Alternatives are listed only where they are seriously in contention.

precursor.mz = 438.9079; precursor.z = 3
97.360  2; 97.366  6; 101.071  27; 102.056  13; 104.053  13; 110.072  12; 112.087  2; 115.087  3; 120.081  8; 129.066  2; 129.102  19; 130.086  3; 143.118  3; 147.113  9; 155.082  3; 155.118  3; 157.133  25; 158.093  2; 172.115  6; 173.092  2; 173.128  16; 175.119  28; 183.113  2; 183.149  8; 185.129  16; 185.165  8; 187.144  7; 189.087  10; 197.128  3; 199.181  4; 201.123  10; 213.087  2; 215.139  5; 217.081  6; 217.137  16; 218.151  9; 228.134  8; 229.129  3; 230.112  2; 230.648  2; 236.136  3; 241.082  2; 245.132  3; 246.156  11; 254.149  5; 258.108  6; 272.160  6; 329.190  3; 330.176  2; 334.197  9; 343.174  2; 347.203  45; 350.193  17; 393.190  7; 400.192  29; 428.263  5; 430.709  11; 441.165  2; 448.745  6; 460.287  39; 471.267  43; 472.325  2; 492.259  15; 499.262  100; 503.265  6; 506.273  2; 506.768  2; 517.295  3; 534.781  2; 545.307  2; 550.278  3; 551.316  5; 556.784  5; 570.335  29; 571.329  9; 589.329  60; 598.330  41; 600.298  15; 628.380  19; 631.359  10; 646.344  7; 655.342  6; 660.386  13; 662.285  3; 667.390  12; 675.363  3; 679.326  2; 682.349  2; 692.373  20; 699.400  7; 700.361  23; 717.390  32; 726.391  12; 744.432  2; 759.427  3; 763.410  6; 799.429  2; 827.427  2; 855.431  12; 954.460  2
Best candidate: RGEGVVQEITAR
Est. probability: 99%
PTMs: none
Chemical formula: C54H95N19O19
Calculated monoisotopic mass: 1313.7052 Da
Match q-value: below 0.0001
Protein: Periplasmic glucan biosynthesis protein, MdoG (Pden_4350, A1BA70)
Protein's organism: Paracoccus denitrificans
Order taken from the database: R1-E3
Assigned peaks: 175.119 is y1 +R, 246.156 is y2 +A, 347.203 is y3 +T, 460.287 is y4 +I, 230.648 is y4²⁺, 589.329 is y5 +E, 717.390 is y6 +Q, 343.174 is b3 +RGE, 400.192 is b4 +G, 499.262 is b5 +V, 598.330 is b6 +V, 726.391 is b7 +Q, 855.431 is b8 +E, 158.093 is y1-NH3, 229.129 is y2-NH3, 329.190 is y3-H2O, 330.176 is y3-NH3, 700.361 is y6-NH3, 350.193 is y6-H2O²⁺, 799.429 is y7-NH3, 471.267 is a5, 570.335 is a6, 155.082 is int(TA-H2O), 173.092 is int(TA), 187.144 is int(IT-CO), 197.128 is int(IT-H2O), 215.139 is int(IT), 228.134 is int(VQ), 230.112 is int(QE-CO), 258.108 is int(QE), 101.071 is imm Q, 102.056 is imm E, 112.087 is imm R-NH3

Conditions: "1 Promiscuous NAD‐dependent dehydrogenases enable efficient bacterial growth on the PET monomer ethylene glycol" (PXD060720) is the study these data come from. The analysed material came from Paracoccus denitrificans SD1. The sample: material: cells. Protein cleavage by trypsin. Spectra from Orbitrap Exploris 480, fragmentation method HCD.